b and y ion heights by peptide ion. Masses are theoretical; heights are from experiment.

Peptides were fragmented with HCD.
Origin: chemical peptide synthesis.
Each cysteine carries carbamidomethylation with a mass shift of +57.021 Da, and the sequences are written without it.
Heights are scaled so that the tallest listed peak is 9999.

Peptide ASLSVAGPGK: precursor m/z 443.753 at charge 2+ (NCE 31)
BEGIN PEAKS
147.113 [1193] y1+,
159.076 [2195] b2+,
204.134 [478] y2+,
272.160 [271] b3+,
301.187 [2405] y3+,
358.208 [3357] y4+,
359.193 [595] b4+,
364.719 [333] y8++,
429.246 [4875] y5+,
528.314 [3437] y6+,
615.346 [9999] y7+,
728.430 [3598] y8+,
815.462 [980] y9+
END PEAKS

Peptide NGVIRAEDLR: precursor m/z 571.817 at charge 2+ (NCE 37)
BEGIN PEAKS
172.072 [630] b2+,
175.119 [1648] y1+,
271.140 [972] b3+,
288.203 [9999] y2+,
403.230 [319] y3+,
540.325 [267] b5+,
603.310 [466] y5+,
740.405 [475] b7+,
855.432 [7299] b8+,
968.516 [151] b9+
END PEAKS

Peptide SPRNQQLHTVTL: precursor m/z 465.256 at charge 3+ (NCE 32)
BEGIN PEAKS
132.102 [6948] y1+,
233.150 [2712] y2+,
292.151 [279] b5++,
356.180 [875] b6++,
412.722 [506] b7++,
455.236 [332] b4+,
481.252 [6108] b8++,
531.776 [9999] b9++,
581.310 [2610] b10++,
583.295 [801] b5+,
631.834 [1839] b11++,
711.353 [1682] b6+,
824.437 [4126] b7+,
961.496 [745] b8+
END PEAKS

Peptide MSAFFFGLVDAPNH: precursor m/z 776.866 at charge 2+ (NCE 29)
BEGIN PEAKS
156.077 [2339] y1+,
219.080 [1542] b2+,
270.120 [753] y2+,
290.117 [5141] b3+,
367.172 [9999] y3+,
437.185 [1897] b4+,
438.210 [4931] y4+,
485.243 [251] y9++,
553.237 [3894] y5+,
558.777 [170] y10++,
584.254 [719] b5+,
632.311 [106] y11++,
652.305 [3305] y6+,
731.322 [234] b6+,
765.389 [1057] y7+,
788.344 [148] b7+,
822.410 [6464] y8+,
901.428 [182] b8+,
969.479 [5707] y9+,
1000.496 [82] b9+,
1115.523 [63] b10+,
1116.547 [3706] y10+,
1263.616 [1154] y11+,
1334.653 [420] y12+,
1421.685 [317] y13+
END PEAKS

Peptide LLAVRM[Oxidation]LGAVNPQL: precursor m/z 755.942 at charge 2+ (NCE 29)
BEGIN PEAKS
132.102 [33] y1+,
227.175 [592] b2+,
260.160 [858] y2+,
298.213 [337] b3+,
357.213 [9999] y3+,
397.281 [55] b4+,
435.765 [132] b8++,
471.256 [1542] y4+,
520.818 [234] b10++,
553.382 [194] b5+,
570.325 [61] y5+,
577.839 [593] b11++,
626.366 [415] b12++,
641.362 [45] y6+,
690.395 [32] b13++,
698.383 [84] y7+,
700.417 [148] b6+,
813.502 [506] b7+,
870.523 [419] b8+,
941.560 [1278] b9+,
1040.629 [3103] b10+,
1114.604 [154] y10+,
1154.671 [7001] b11+,
1213.672 [74] y11+,
1284.709 [140] y12+
END PEAKS

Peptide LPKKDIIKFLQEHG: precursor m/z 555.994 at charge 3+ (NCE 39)
BEGIN PEAKS
211.144 [4536] b2+,
213.098 [9999] y2+,
339.239 [1189] b3+,
342.141 [1820] y3+,
429.727 [920] y7++,
470.199 [1310] y4+,
582.361 [2472] b5+,
583.283 [3147] y5+,
664.372 [476] y11++,
695.445 [2668] b6+,
728.420 [1627] y12++,
730.352 [4392] y6+,
776.946 [532] y13++,
808.529 [564] b7+,
858.447 [2142] y7+,
971.531 [804] y8+,
1199.642 [706] y10+
END PEAKS

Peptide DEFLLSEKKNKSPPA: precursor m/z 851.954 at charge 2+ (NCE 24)
BEGIN PEAKS
187.108 [1030] y2+,
245.077 [463] b2+,
284.160 [9999] y3+,
371.193 [1581] y4+,
392.145 [1327] b3+,
499.287 [205] y5+,
505.229 [917] b4+,
543.301 [111] y10++,
599.843 [548] y11++,
613.330 [233] y6+,
618.313 [436] b5+,
656.385 [521] y12++,
666.862 [412] b11++,
705.345 [127] b6+,
710.378 [532] b12++,
729.919 [688] y13++,
741.425 [431] y7+,
758.904 [2727] b13++,
794.441 [923] y14++,
834.388 [532] b7+,
869.520 [578] y8+,
998.563 [262] y9+,
1085.595 [983] y10+,
1090.578 [251] b9+,
1198.679 [554] y11+,
1204.621 [276] b10+,
1332.716 [888] b11+,
1419.748 [1269] b12+
END PEAKS

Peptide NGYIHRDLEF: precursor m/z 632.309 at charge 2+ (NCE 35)
BEGIN PEAKS
166.086 [2412] y1+,
172.072 [4670] b2+,
335.135 [6977] b3+,
408.704 [1338] y6++,
428.707 [1852] b7++,
465.246 [629] y7++,
485.249 [787] b8++,
546.777 [544] y8++,
549.770 [536] b9++,
679.341 [3664] y5+,
741.379 [477] b6+,
816.400 [9999] y6+,
856.406 [1141] b7+,
929.484 [6879] y7+,
969.490 [523] b8+,
1092.547 [1438] y8+,
1098.533 [755] b9+
END PEAKS